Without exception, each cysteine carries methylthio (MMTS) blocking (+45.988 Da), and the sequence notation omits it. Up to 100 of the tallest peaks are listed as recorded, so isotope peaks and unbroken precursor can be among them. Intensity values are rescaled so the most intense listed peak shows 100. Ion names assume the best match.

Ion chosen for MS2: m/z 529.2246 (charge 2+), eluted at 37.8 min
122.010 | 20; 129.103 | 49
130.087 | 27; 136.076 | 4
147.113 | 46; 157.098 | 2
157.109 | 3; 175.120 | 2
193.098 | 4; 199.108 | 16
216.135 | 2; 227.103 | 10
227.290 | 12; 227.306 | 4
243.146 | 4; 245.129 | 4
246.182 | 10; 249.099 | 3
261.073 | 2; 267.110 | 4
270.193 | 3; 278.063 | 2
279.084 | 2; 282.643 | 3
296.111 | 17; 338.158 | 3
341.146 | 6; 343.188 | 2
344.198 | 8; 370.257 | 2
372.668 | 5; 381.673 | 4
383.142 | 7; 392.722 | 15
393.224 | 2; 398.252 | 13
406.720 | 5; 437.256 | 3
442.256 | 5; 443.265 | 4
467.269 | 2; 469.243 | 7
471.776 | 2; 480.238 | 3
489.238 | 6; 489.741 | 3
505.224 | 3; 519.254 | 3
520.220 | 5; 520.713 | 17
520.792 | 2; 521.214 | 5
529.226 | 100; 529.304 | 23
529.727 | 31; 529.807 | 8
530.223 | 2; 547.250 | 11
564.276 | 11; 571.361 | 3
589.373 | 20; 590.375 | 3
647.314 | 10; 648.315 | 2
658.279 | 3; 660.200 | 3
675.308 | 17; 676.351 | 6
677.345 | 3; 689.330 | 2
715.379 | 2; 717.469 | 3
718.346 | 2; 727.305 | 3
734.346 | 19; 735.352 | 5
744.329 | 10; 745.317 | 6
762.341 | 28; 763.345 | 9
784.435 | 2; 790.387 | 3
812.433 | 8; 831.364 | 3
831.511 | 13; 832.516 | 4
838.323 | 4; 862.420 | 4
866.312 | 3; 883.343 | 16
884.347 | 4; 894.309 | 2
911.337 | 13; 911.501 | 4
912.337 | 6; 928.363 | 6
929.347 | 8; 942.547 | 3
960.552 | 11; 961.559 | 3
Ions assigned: y1 +K at 147.113, y2 +C at 296.111, y3 +S at 383.142, y5 +CQ at 660.200, b2 +RL at 270.193, b3 +Q at 398.252, b4 +C at 547.250, b5 +Q at 675.308, b5++ at 338.158, b6 +S at 762.341, b6++ at 381.673, b7 +C at 911.337, y1-H2O at 129.103, y1-NH3 at 130.087, y2-NH3 at 279.084, b5-NH3 at 658.279, b6-H2O at 744.329, b6-NH3 at 745.317, b6-H2O++ at 372.668, b7-NH3 at 894.309, a3 at 370.257, a4 at 519.254, a5 at 647.314, a6 at 734.346, a7 at 883.343, prec-H2O++ at 520.220, prec-NH3++ at 520.713, prec++ at 529.226, prec-NH3++ iso1 at 521.214, prec++ iso1 at 529.727, a5 iso1 at 648.315, a6 iso1 at 735.352, b6 iso1 at 763.345, a7 iso1 at 884.347, b7 iso1 at 912.337
ID: RLQCQSCK
Confidence in the match: 99%
Lower-ranked matches: none in contention
Molecular formula: C39H72N14O12S4
Calculated monoisotopic mass: 1056.4337 Da
Mass error: +0.9 ppm
Cleavages seen: 6 of 7
Observed mass: 1056.435 Da
Cleavage: one end was not made by the enzyme
Stretches of unproven order: R1-L2

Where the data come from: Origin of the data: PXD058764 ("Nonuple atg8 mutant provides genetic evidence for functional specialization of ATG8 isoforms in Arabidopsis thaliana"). Sample origin: Arabidopsis thaliana. Conditions of this sample: strain: Col-0; material: seedlings, 7-day-old; extract: streptavidin pull-down of biotinylated proteins, on-bead trypsin digest. The proteins were cleaved with trypsin. Instrument: Orbitrap Exploris 480 (fragmentation by HCD).